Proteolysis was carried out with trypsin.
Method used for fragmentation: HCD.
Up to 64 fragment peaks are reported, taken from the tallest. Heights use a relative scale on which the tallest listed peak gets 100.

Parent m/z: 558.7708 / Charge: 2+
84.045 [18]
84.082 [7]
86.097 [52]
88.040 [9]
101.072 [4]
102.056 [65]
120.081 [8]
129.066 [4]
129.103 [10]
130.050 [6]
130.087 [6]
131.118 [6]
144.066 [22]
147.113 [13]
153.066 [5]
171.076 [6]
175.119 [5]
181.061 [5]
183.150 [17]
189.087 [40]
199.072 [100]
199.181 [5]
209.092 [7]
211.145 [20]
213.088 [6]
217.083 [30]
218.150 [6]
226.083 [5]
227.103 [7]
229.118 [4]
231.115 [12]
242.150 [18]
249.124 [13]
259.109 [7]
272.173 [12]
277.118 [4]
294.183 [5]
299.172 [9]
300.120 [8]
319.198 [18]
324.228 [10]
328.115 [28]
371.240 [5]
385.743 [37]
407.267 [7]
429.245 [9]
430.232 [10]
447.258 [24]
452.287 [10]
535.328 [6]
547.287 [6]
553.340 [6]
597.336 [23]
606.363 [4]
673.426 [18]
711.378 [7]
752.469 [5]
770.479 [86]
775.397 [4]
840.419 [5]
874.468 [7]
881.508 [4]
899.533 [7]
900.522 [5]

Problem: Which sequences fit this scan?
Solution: EFENPEVPR
Estimated confidence: 99%
Close rivals: none close

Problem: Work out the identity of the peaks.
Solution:
- 84.045: imm E-H2O
- 102.056: a1
- 120.081: imm F
- 175.119: y1
- 249.124: a2
- 259.109: b2-H2O
- 272.173: y2
- 277.118: b2
- 299.172: y5++
- 371.240: y3
- 597.336: y5
- 711.378: y6
- 840.419: y7
Probable second peptide in the scan: DTEPLIQTAK [z=2] - y1 147.113, b2 217.083, y2 218.150, y3 319.198, y4 447.258, y6 673.426, y7 770.479